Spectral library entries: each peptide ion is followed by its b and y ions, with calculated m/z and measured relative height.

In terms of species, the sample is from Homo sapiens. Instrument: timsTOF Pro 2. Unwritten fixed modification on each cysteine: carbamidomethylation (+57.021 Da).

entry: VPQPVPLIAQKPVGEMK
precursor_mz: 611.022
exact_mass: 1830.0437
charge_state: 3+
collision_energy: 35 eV
mzs: [278.153, 282.147, 325.187, 407.196, 422.240, 494.268, 521.308, 550.810, 563.286, 655.879, 660.339, 731.445, 753.939, 788.433, 844.529, 987.529, 1043.625, 1100.613, 1310.750]
intensities: [476, 241, 179, 324, 317, 604, 445, 466, 424, 1000, 669, 417, 486, 583, 317, 207, 283, 479, 424]
annotation: ["y2", "y5++", "b3", "y3", "b4", "y9++", "b5", "y10++", "y5", "y12++", "y6", "b7", "y14++", "y7", "b8", "y9", "b10", "y10", "y12"]

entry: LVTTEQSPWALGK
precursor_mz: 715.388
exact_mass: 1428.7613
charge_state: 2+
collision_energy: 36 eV
mzs: [213.160, 314.207, 317.218, 388.255, 544.298, 574.335, 671.388, 672.356, 758.420, 759.388, 886.478, 1015.521, 1113.557, 1116.568, 1217.616, 1226.642, 1316.684]
intensities: [519, 333, 499, 338, 281, 228, 717, 233, 1000, 256, 471, 251, 286, 165, 236, 135, 160]
annotation: ["b2", "b3", "y3", "y4", "b5", "y5", "y6", "b6", "y7", "b7", "y8", "y9", "b10", "y10", "y11", "b11", "y12"]

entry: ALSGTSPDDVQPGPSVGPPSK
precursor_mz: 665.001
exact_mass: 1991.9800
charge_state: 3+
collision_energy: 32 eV
mzs: [272.160, 384.716, 428.250, 430.230, 461.753, 485.272, 525.783, 768.425, 825.446, 844.368, 922.499, 943.437, 1050.558, 1071.495]
intensities: [585, 875, 655, 445, 1000, 460, 440, 745, 485, 555, 575, 440, 430, 685]
annotation: ["b3", "y8++", "y4", "b5", "y10++", "y5", "y11++", "y8", "y9", "b9", "y10", "b10", "y11", "b11"]

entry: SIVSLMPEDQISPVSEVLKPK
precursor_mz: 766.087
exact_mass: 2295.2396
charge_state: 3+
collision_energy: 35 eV
mzs: [300.192, 500.308, 584.413, 631.348, 800.488, 833.457, 898.977, 955.519, 996.609, 999.035, 1048.569, 1083.641]
intensities: [806, 873, 709, 582, 612, 1000, 964, 824, 697, 612, 655, 715]
annotation: ["b3", "b5", "y5", "b6", "y7", "y15++", "y16++", "y17++", "y9", "y18++", "y19++", "y10"]

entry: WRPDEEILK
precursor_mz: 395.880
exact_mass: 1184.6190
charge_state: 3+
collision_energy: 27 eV
mzs: [260.197, 373.281, 440.240, 500.277, 555.267, 684.310, 746.393, 813.353]
intensities: [1000, 48, 669, 713, 230, 530, 722, 326]
annotation: ["y2", "y3", "b3", "y8++", "b4", "b5", "y6", "b6"]

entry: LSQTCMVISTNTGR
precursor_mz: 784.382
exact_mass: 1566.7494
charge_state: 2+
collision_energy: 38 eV
mzs: [329.182, 333.188, 430.230, 447.231, 548.279, 590.260, 635.311, 721.301, 748.395, 820.369, 847.463, 933.453, 978.504, 1138.534, 1239.582]
intensities: [297, 204, 142, 112, 199, 164, 1000, 207, 614, 178, 122, 149, 398, 179, 144]
annotation: ["b3", "y3", "b4", "y4", "y5", "b5", "y6", "b6", "y7", "b7", "y8", "b8", "y9", "y10", "y11"]

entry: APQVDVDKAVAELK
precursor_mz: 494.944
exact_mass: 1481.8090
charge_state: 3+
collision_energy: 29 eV
mzs: [389.239, 460.277, 486.790, 511.251, 559.345, 593.838, 630.382, 657.867]
intensities: [447, 699, 825, 534, 301, 1000, 505, 913]
annotation: ["y3", "y4", "y9++", "b5", "y5", "y11++", "y6", "y12++"]

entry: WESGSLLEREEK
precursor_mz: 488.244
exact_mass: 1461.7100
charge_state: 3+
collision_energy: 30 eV
mzs: [276.155, 402.217, 502.275, 530.785, 561.299, 574.301, 638.823, 690.342, 803.426, 916.510, 1003.542, 1060.563, 1147.595]
intensities: [513, 650, 508, 761, 447, 949, 670, 452, 964, 1000, 421, 198, 315]
annotation: ["y2", "y6++", "y8++", "y9++", "y4", "y10++", "y11++", "y5", "y6", "y7", "y8", "y9", "y10"]

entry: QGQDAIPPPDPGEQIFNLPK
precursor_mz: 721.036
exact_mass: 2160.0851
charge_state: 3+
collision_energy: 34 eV
mzs: [571.814, 613.294, 618.361, 710.347, 726.380, 774.906, 807.400, 988.546, 1045.568, 1142.620]
intensities: [743, 853, 692, 705, 1000, 763, 423, 757, 641, 404]
annotation: ["y10++", "b6", "y5", "b7", "y13++", "y14++", "b8", "y8", "y9", "y10"]

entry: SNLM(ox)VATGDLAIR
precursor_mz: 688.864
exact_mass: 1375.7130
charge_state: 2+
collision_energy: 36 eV
mzs: [202.082, 315.166, 359.240, 462.202, 472.324, 561.270, 587.351, 632.307, 644.373, 745.420, 816.457, 915.526, 1062.561]
intensities: [743, 597, 394, 755, 413, 362, 156, 518, 38, 1000, 733, 451, 181]
annotation: ["b2", "b3", "y3", "b4", "y4", "b5", "y5", "b6", "y6", "y7", "y8", "y9", "y10"]

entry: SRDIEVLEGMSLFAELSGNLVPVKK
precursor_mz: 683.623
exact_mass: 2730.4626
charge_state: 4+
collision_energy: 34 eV
mzs: [244.140, 407.227, 471.329, 570.397, 592.356, 601.294, 609.295, 627.874, 683.481, 700.362, 701.409, 757.951, 801.467, 813.446, 854.546, 895.498, 941.578, 942.489, 960.019, 999.511, 1183.704]
intensities: [484, 292, 473, 283, 360, 363, 465, 40, 385, 1000, 391, 521, 332, 207, 246, 493, 396, 252, 227, 456, 487]
annotation: ["b2", "b7++", "y4", "y5", "y11++", "b5", "b11++", "y12++", "y6", "b6", "y13++", "y14++", "y15++", "b7", "y8", "y17++", "y9", "b8", "y18++", "b9", "y11"]

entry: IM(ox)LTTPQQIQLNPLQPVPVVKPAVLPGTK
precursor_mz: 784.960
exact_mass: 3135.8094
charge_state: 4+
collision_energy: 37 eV
mzs: [374.211, 402.235, 576.306, 603.384, 673.359, 765.474, 782.477, 870.543, 927.564, 929.476, 1042.560, 1170.619, 1205.762]
intensities: [685, 540, 551, 303, 442, 715, 746, 1000, 649, 527, 509, 570, 636]
annotation: ["b3", "y4", "b5", "y12++", "b6", "y15++", "y8", "y17++", "y18++", "b8", "b9", "b10", "y12"]

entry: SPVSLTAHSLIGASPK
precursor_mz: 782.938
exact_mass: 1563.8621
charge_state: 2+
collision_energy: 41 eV
mzs: [244.166, 284.160, 331.198, 371.193, 459.256, 656.361, 685.424, 772.456, 793.420, 880.452, 909.515, 980.552, 1081.600, 1106.620, 1163.642, 1194.684, 1281.716, 1321.711, 1380.785]
intensities: [692, 562, 1000, 804, 371, 254, 658, 329, 488, 383, 392, 387, 525, 475, 417, 83, 837, 417, 300]
annotation: ["y2", "b3", "y3", "b4", "y5", "b7", "y7", "y8", "b8", "b9", "y9", "y10", "y11", "b11", "b12", "y12", "y13", "b14", "y14"]